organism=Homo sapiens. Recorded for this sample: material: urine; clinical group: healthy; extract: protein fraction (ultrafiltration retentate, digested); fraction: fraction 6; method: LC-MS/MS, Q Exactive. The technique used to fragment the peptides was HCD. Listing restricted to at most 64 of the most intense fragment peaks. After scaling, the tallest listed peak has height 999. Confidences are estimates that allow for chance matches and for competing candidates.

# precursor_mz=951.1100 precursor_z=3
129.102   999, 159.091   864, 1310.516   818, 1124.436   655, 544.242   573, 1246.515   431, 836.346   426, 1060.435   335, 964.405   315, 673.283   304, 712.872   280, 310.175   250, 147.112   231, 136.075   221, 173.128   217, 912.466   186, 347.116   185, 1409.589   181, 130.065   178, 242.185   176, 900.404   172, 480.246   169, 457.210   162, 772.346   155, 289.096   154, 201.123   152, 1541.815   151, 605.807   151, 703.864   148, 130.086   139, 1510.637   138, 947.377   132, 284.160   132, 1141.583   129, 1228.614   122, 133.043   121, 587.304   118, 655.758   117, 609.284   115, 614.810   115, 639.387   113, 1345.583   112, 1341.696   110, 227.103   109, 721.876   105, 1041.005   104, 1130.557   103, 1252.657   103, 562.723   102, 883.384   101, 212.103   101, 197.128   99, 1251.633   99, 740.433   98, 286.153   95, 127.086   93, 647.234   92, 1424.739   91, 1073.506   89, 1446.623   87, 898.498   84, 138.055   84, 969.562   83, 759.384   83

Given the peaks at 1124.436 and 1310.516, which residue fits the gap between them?
The gap amounts to 186.080; the matching residue is tryptophan (W) at residue mass 186.079.

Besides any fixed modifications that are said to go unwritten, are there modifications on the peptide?
Yes, the peptide carries carbamidomethylation on C19 and oxidation on M24.

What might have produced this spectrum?
LKGPGSVTGTAGDSLTVWC[Carbamidomethyl]QYESM[Oxidation]YK (99%)

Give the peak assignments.
y1-H2O (129.10); W immonium (159.09); y9 (1310.52); y8 (1124.44); y4 (544.24); y9-CH4SO (1246.52); y6 (836.35); y8-CH4SO (1060.44); y7 (964.41); y5 (673.28); b16-H2O++ (712.87); y2 (310.18); y1 (147.11); Y immonium (136.08); int(VT-CO) (173.13); int(WC[Carbamidomethyl]) (347.12); y10 (1409.59); b2 (242.19); y7-CH4SO (900.40); y4-CH4SO (480.25); y3 (457.21); y6-CH4SO (772.35); int(C[Carbamidomethyl]Q) (289.10); int(VT) (201.12); b17 (1541.82); b14-H2O++ (605.81); y1-NH3 (130.09); y11 (1510.64); y7-NH3 (947.38); b13 (1141.58); b14 (1228.61); C(cam) immonium (133.04); y9++ (655.76); y5-CH4SO (609.28); b14++ (614.81); b7 (639.39); y10-CH4SO (1345.58); b15 (1341.70); b16++ (721.88); y8++ (562.72); int(GPG) (212.10); b8 (740.43); int(VW) (286.15); b16-H2O (1424.74); y11-CH4SO (1446.62); b10 (898.50)

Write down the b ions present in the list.
b2, b7, b8, b10, b13, b14, b15, b16 and b17.

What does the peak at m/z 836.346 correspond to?
m/z 836.346 is labelled y6, which refers to the last 6 residues (YESMYK), charge 1+.

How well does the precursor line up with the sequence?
-4.3 ppm, based on a calculated m/z of 951.1141.

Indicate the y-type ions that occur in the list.
y1, y2, y3, y4, y5, y6, y7, y8, y9, y10 and y11.